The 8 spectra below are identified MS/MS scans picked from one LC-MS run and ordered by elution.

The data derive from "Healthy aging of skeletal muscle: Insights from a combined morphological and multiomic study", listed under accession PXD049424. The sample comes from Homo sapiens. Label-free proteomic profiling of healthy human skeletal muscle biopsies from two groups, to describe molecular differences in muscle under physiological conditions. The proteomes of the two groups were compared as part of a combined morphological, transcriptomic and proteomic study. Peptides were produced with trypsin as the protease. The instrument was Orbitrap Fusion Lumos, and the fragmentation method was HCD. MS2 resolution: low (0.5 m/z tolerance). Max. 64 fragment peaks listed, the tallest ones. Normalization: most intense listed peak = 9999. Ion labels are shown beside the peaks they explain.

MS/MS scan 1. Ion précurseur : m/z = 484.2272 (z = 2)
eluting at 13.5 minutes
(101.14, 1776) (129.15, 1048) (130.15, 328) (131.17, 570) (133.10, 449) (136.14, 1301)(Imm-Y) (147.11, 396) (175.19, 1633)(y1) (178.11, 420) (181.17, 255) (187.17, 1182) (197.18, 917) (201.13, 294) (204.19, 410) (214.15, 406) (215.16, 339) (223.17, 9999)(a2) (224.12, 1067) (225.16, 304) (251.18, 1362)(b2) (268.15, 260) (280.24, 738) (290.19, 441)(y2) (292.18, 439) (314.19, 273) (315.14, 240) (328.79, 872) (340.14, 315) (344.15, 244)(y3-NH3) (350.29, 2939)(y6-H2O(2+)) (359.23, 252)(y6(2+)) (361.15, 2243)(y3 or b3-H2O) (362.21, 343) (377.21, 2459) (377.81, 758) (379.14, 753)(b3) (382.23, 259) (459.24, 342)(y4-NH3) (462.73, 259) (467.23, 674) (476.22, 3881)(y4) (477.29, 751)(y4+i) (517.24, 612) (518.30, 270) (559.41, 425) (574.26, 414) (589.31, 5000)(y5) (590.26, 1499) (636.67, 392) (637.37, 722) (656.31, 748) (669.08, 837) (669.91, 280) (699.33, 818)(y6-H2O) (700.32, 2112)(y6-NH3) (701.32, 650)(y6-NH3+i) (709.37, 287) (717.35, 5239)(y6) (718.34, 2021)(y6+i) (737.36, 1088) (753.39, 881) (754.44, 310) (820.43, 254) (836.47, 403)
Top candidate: SYQIDADR
Probability correct: 0.99
Organism: Homo sapiens

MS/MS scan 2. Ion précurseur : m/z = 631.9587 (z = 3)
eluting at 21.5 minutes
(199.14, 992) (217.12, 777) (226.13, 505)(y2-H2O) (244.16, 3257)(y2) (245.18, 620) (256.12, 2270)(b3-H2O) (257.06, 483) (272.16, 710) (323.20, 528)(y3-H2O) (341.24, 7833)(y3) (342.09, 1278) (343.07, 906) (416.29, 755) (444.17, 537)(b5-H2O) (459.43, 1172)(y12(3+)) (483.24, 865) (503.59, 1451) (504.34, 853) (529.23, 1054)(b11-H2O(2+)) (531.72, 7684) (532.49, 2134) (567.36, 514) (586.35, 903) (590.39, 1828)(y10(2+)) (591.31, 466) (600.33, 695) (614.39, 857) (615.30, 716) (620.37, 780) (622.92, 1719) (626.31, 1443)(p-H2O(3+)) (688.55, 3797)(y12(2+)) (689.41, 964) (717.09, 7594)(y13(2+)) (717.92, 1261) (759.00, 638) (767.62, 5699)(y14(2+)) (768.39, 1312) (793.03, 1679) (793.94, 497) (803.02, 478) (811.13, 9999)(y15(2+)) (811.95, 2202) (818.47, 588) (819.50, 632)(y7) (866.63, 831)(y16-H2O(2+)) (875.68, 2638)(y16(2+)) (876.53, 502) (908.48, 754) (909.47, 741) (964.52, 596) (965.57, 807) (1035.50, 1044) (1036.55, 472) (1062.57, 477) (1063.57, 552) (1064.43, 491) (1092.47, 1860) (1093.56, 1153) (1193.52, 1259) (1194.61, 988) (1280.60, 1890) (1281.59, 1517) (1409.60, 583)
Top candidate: GSESTGPVTCRDEYAPPK
Probability correct: 0.90
Organism: Homo sapiens

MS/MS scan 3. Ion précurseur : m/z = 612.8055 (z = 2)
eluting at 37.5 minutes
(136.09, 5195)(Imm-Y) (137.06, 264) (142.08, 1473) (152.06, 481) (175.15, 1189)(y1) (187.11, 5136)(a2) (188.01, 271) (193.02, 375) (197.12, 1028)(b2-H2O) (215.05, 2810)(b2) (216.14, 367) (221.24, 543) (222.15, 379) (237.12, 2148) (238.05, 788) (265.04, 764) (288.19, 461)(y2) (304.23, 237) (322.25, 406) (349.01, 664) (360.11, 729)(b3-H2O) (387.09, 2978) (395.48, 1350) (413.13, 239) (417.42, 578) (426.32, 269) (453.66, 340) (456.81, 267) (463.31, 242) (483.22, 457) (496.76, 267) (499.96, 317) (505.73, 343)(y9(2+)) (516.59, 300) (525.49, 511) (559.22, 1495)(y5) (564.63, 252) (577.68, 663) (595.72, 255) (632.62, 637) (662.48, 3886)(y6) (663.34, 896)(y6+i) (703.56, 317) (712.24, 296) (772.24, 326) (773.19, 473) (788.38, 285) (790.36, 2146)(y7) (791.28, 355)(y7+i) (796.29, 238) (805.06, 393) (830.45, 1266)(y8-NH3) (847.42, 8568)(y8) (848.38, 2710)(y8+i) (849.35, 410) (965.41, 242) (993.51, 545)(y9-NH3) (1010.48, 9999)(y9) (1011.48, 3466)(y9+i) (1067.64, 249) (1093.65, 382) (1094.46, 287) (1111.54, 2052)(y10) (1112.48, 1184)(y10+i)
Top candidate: ITYGQCGDVLR
Probability correct: 0.90

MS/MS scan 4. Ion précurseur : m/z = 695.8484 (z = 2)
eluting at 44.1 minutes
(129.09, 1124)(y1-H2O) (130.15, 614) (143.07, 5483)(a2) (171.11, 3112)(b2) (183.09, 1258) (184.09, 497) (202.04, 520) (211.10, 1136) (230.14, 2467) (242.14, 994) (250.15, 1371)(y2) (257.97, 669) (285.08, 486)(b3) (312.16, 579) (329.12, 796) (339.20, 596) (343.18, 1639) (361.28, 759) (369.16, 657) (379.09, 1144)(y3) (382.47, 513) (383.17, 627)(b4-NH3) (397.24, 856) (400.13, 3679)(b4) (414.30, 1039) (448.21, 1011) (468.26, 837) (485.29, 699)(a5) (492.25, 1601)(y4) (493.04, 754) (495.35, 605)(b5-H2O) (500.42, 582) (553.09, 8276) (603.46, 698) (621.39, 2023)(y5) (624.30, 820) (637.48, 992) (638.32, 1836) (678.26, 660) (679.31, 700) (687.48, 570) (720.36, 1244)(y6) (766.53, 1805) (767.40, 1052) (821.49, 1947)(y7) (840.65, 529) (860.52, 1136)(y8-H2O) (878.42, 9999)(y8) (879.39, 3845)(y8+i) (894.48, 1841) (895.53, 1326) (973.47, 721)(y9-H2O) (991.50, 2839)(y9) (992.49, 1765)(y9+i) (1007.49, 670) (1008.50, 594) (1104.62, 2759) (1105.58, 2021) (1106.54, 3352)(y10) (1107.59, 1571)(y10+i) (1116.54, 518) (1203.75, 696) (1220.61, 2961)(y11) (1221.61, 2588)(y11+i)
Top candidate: AVNDLGTVEIECK
Probability correct: 0.90
Organism: Homo sapiens

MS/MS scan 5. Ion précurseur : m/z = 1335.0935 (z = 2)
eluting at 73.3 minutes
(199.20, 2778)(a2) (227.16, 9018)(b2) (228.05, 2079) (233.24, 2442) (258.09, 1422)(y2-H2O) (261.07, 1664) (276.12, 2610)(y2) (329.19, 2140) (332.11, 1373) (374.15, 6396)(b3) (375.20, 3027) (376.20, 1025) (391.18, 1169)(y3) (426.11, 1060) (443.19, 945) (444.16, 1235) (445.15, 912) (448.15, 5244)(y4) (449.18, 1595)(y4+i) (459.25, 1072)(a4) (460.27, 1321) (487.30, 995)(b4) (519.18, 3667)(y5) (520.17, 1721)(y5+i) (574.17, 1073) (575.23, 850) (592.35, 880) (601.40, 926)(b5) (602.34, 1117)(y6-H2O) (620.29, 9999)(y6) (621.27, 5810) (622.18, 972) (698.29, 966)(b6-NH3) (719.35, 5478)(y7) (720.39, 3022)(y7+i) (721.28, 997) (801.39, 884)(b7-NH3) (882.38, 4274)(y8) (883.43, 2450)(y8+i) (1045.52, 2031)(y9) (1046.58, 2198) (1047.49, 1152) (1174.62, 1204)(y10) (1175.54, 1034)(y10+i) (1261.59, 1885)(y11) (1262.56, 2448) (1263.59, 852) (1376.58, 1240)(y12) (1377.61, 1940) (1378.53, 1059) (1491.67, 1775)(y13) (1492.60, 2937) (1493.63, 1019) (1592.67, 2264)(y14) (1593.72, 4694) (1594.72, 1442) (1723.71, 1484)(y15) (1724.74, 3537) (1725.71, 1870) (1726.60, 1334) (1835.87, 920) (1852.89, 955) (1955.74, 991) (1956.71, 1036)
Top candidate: ILFINNCQMTDDSEYYVTAGDEK
Probability correct: 0.90
Organism: Homo sapiens

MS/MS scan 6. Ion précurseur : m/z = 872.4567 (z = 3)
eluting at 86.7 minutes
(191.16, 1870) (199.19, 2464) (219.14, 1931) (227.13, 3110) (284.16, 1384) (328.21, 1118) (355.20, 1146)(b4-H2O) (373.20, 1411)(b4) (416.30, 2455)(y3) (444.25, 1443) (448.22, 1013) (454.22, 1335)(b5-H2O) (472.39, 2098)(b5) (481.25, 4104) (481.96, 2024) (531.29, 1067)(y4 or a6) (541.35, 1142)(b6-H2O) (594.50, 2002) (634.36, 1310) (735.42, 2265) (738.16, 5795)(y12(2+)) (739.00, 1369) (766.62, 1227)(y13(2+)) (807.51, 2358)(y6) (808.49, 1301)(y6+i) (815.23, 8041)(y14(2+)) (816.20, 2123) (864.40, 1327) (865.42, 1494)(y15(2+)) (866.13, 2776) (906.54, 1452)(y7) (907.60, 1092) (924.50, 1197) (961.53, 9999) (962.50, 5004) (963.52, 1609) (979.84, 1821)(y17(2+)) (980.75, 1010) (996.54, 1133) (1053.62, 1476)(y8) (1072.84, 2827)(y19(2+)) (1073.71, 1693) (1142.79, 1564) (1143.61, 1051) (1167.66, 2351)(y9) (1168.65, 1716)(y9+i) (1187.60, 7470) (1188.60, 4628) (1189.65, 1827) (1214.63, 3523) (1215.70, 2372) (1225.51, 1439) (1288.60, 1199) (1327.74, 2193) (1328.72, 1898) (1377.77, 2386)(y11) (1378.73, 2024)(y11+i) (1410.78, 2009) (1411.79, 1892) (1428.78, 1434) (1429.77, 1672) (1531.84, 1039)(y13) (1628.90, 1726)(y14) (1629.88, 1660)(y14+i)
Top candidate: APCTVSVLDTPGPPINFVFEDIRK
Probability correct: 0.90
Organism: Homo sapiens

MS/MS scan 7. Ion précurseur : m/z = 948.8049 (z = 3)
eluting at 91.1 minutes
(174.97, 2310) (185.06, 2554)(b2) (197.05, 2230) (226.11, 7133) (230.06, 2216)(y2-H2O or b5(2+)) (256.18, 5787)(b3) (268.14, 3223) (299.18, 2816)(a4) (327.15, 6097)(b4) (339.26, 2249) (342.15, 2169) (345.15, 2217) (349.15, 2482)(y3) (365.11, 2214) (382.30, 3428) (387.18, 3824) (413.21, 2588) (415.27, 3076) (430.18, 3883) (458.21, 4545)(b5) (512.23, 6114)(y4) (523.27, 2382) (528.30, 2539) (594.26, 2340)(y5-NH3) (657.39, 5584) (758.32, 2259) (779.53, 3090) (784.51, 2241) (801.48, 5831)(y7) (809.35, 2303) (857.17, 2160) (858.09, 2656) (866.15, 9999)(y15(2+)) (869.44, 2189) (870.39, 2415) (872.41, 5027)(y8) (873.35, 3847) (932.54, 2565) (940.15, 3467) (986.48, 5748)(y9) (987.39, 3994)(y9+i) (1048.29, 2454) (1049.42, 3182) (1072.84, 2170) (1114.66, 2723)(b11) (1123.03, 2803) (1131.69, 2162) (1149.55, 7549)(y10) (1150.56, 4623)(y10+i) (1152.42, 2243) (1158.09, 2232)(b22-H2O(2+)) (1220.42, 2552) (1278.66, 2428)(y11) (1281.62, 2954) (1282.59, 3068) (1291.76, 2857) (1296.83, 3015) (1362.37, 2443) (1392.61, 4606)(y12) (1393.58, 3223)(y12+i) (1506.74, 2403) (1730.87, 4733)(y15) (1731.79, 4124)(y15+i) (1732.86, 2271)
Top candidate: LAAAMPVAFLEPQLNEYNACSVYTTK
Probability correct: 0.90
Organism: Homo sapiens

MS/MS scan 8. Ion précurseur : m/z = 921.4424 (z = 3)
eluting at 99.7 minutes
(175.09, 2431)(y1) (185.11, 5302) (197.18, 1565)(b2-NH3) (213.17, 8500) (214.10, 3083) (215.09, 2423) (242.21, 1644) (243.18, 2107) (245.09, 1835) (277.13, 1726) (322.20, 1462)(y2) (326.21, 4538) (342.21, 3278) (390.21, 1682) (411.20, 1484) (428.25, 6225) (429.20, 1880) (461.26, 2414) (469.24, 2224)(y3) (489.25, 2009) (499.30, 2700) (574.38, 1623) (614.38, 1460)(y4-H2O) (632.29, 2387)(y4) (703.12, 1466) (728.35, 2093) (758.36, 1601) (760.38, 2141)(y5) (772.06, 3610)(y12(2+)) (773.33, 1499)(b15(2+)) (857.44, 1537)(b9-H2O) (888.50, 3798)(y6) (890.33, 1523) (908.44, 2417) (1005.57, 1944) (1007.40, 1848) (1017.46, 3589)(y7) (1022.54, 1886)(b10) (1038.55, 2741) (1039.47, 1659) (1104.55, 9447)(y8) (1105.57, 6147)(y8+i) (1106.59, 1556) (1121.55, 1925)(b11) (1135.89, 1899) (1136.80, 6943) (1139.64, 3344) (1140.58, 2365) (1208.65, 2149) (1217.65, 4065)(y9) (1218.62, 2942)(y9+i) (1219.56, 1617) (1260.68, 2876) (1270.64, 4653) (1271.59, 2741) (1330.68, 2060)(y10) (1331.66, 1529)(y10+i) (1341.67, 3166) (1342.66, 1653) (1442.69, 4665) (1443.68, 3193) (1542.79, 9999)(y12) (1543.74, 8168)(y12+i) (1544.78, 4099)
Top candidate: VNPDCGSTTFVVPDLLSEQQYFFR
Probability correct: 0.90
Organism: Homo sapiens